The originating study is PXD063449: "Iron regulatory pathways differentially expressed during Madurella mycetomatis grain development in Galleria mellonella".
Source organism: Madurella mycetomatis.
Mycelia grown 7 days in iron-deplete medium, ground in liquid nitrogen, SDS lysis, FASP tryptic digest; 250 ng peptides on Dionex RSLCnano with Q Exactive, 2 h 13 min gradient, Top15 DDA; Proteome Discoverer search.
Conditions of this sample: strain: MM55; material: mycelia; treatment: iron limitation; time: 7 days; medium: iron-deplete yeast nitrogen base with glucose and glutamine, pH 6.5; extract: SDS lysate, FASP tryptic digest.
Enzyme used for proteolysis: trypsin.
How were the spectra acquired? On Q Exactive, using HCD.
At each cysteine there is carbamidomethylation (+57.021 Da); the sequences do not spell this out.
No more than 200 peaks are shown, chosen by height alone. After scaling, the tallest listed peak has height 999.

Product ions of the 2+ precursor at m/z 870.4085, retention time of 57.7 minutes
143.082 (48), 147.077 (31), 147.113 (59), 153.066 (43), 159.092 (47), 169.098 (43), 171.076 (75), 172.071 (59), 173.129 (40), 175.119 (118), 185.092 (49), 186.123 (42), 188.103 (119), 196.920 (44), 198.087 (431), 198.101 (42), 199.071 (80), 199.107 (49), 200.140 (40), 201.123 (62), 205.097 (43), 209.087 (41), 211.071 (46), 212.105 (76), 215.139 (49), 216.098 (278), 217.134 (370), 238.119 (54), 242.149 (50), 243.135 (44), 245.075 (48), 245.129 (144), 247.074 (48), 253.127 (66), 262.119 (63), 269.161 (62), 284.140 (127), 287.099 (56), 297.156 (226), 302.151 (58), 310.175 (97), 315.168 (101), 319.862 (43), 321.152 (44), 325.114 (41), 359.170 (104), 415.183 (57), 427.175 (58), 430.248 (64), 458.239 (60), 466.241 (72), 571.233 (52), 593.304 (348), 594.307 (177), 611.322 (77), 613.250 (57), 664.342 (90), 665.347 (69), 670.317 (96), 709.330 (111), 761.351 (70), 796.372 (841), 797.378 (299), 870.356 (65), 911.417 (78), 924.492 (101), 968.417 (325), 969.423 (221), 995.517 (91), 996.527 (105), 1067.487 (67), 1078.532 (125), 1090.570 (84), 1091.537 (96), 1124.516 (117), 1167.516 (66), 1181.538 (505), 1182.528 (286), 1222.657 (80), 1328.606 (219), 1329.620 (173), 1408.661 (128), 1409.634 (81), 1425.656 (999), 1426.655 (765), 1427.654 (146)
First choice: NTVPFGGVGDSGWGAYR (confidence 0.99)
Calculated monoisotopic mass: 1738.8063 Da
Mass error: -2.2 ppm
Matched intensity: 63%
Backbone bonds with an ion: 11 of 16
Protein: Aldehyde dehydrogenase (MMYC01_201476, A0A175VV00)
Protein's organism: Madurella mycetomatis
Observed mass: 1738.802 Da
Residues whose order the peaks leave open: N1-T2, S11-W13, G14-Y16
What each peak is: imm. W = 159.092; internal-TV-CO = 173.129; y1 = 175.119; a2 = 188.103; b2-H2O = 198.087; b2-NH3 = 199.071; internal-TV = 201.123; internal-FG = 205.097; b2 = 216.098; internal-PF-CO = 217.134; internal-PF = 245.129; internal-FGG = 262.119; b3-H2O = 297.156; internal-PFG = 302.151; b3 = 315.168; y2-NH3 = 321.152; internal-PFGG = 359.170; internal-PFGGV = 458.239; y4 = 466.241; y7 = 796.372; y7 iso1 = 797.378; y8 = 911.417; y9 = 968.417; y9 iso1 = 969.423; y10 = 1067.487; y11 = 1124.516; y12 = 1181.538; y13 = 1328.606; y13 iso1 = 1329.620; y14 = 1425.656; y14 iso1 = 1426.655; y14 iso2 = 1427.654